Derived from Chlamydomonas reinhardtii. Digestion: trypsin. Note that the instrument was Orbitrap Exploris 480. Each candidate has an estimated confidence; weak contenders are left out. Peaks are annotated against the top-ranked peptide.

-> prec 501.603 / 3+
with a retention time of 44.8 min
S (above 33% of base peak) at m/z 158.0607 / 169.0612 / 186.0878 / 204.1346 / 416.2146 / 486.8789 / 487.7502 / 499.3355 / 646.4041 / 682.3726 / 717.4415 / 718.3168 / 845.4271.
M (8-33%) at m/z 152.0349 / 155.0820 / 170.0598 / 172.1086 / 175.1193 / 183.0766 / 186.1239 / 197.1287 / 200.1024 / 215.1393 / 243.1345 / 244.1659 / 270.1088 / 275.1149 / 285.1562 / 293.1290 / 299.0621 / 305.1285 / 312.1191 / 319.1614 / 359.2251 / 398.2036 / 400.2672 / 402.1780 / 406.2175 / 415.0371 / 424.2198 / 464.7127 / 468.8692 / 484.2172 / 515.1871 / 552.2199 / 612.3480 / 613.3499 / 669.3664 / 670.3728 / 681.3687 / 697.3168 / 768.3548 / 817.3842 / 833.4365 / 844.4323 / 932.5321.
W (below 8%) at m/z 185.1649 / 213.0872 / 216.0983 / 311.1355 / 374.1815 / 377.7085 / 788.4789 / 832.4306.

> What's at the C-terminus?
K (lysine).

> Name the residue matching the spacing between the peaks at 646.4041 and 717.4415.
The step is 71.0374; alanine (A) has residue mass 71.0371 and matches it.

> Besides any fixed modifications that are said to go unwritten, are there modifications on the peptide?
No, nothing to report.

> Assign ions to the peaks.
172.1086 is a2, 183.0766 is b2-NH3, 200.1024 is b2, 216.0983 is int(SGA), 244.1659 is y2, 311.1355 is b3-H2O, 312.1191 is b3-NH3, 359.2251 is y6 2+, 400.2672 is y3, 424.2198 is b4-H2O, 499.3355 is y4, 646.4041 is y5, 697.3168 is b7-H2O, 717.4415 is y6, 768.3548 is b8-H2O, 788.4789 is y7, 932.5321 is y9

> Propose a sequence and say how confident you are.
QAEIESGAAFVRPK
Probability correct: 99%

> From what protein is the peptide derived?
Uncharacterized protein (CHLRE_06g280650v5, A8J209), residues 58 to 71.

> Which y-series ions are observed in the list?
y2, y3, y4, y5, y6, y7 and y9.

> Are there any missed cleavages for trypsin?
None were missed.